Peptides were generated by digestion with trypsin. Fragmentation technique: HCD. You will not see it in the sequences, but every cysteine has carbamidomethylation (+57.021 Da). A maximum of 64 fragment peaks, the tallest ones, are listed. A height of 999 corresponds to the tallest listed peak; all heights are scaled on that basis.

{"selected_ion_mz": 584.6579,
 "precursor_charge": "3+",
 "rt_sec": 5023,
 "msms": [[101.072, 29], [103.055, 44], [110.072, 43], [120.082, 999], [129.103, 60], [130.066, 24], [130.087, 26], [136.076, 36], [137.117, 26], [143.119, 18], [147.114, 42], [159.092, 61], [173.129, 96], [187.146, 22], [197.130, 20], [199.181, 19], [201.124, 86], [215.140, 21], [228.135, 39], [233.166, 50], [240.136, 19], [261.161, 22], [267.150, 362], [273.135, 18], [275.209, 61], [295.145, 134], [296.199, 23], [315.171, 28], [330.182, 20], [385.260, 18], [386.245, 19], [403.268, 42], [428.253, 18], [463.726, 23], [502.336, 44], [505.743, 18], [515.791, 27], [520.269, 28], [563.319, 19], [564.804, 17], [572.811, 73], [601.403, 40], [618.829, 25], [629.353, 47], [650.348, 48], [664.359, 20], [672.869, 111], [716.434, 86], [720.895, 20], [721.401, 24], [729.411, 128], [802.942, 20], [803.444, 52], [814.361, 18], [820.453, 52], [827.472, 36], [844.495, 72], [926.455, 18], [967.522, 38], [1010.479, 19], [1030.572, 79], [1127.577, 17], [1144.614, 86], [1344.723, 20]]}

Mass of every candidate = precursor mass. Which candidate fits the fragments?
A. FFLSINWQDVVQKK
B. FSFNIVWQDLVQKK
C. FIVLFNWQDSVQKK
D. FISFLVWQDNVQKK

Chosen: A (FFLSINWQDVVQKK). Matched b and y ion counts: 17 for A, 5 for B, 6 for C and 9 for D.

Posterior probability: 0.99
Identified fragments: y1 at 147.114, y2 at 275.209, y3 at 403.268, y4 at 502.336, y5 at 601.403, y6 at 716.434, y7 at 844.495, y8 at 1030.572, y8(2+) at 515.791, y9 at 1144.614, y9(2+) at 572.811, y10(2+) at 629.353, y11 at 1344.723, y11(2+) at 672.869, y12(2+) at 729.411, y13(2+) at 802.942, b2 at 295.145, y1-H2O at 129.103, y1-NH3 at 130.087, y3-H2O at 385.260, y3-NH3 at 386.245, y7-NH3 at 827.472, y11-NH3(2+) at 664.359, y12-NH3(2+) at 720.895, a2 at 267.150, int(LS-CO) at 173.129, int(LS) at 201.124, int(IN) at 228.135, int(FL-CO) at 233.166, int(FL) at 261.161, int(LSIN) at 428.253, imm. Q at 101.072, imm. F at 120.082, imm. W at 159.092, y12-NH3(2+) isotope at 721.401